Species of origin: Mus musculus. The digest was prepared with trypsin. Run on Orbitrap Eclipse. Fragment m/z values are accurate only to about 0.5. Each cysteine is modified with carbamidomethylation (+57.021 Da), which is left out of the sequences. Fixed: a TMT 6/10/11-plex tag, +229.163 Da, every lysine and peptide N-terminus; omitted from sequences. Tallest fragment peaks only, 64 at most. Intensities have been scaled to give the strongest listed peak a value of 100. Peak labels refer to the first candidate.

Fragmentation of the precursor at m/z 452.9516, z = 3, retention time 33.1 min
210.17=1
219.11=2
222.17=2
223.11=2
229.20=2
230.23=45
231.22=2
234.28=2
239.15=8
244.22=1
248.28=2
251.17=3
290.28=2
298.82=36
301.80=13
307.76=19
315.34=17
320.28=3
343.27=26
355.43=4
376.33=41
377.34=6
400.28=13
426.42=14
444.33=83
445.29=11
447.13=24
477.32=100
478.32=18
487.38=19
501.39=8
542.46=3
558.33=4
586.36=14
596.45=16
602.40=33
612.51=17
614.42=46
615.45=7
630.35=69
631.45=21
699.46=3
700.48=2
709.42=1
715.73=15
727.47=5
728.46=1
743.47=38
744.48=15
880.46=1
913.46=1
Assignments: y2^2 at 239.15 | y3^2 at 307.76 | a1 at 315.34 | b1 at 343.27 | y4-H2O^2 at 355.43 | y1 at 376.33 | y1+i at 377.34 | b2 at 444.33 | b2+i at 445.29 | precursor-H2O^3 at 447.13 | y2 at 477.32 | y2+i at 478.32 | y3-H2O at 596.45 | a3 at 602.40 | y3 at 614.42 | y3+i at 615.45 | b3 at 630.35 | b3+i at 631.45 | y4 at 727.47 | y4+i at 728.46 | b4 at 743.47 | b4+i at 744.48
Likeliest peptide: ITWLHTK
Probability: 0.99
Molecular formula: C59[13C]8H107N13[15N]2O14
Explained intensity: 72%
Backbone bonds with an ion: 6 of 6
Observed mass: 1355.833 Da
Residues whose order the peaks leave open: none